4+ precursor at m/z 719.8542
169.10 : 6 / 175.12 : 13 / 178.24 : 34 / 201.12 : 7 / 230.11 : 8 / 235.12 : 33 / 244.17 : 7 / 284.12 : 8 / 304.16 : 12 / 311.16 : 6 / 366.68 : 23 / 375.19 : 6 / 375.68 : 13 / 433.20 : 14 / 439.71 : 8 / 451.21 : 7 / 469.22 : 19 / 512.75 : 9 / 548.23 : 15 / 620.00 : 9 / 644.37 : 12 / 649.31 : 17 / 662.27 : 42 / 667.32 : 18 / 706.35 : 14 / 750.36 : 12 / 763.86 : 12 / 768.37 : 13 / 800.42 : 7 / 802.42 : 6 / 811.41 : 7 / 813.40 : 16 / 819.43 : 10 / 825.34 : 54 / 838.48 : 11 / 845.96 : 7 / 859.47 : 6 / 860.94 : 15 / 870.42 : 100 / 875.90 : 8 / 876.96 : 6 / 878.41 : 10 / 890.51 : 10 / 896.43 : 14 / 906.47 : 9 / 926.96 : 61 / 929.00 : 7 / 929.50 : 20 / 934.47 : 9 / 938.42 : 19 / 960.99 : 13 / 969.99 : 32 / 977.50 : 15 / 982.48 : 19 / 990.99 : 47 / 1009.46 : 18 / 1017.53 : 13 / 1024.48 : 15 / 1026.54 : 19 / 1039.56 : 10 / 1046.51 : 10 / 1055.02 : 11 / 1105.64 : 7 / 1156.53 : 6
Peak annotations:
ion	m/z
y14²⁺	870.42
y15²⁺	926.96
y6	825.34
y16²⁺	990.99
y5	662.27
b2	235.12
b17²⁺	969.99
y7	938.42
y16-NH3²⁺	982.48
b18²⁺	1026.54
b4	469.22
y8	1009.46
b6	667.32
b6-H2O	649.31
y13²⁺	813.40
y4	548.23
b9	1024.48
b15²⁺	860.94
y3	433.20
y11²⁺	706.35
b8	896.43
b7-H2O²⁺	375.68
b17-H2O²⁺	960.99
y1	175.12
b18-H2O²⁺	1017.53
b7	768.37
b7-H2O	750.36
y2	304.16
y12²⁺	763.86
y17²⁺	1055.02
b8-H2O	878.41
y17-NH3²⁺	1046.51
b16²⁺	934.47
b9²⁺	512.75
internal TQ	230.11
b8-H2O²⁺	439.71
b14²⁺	811.41
b4-H2O	451.21
y9	1156.53
ID: HPSFPTTQQLNVDRVFALYNDEER (confidence 99%)
Monoisotopic mass: 2875.3889 Da; Mass error: -0.4 ppm; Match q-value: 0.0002; Order not shown by the fragments: H1-P2, S3-F4, P5-T6

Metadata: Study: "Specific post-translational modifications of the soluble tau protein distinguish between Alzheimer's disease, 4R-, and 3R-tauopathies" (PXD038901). Taxonomy: Homo sapiens. Sarkosyl fractionation of cortex; soluble tau immunoprecipitated (HJ8.7), insoluble pellet urea-solubilised; trypsin digestion; nanoLC C18, Orbitrap Fusion Lumos, DDA HCD for PTMs and SureQuant PRM with AQUA peptides for isoforms. Sample conditions: material: post mortem brain cortex. Digestion of the proteins employed trypsin. The measurements used Orbitrap Fusion Lumos as the mass spectrometer and HCD for fragmentation.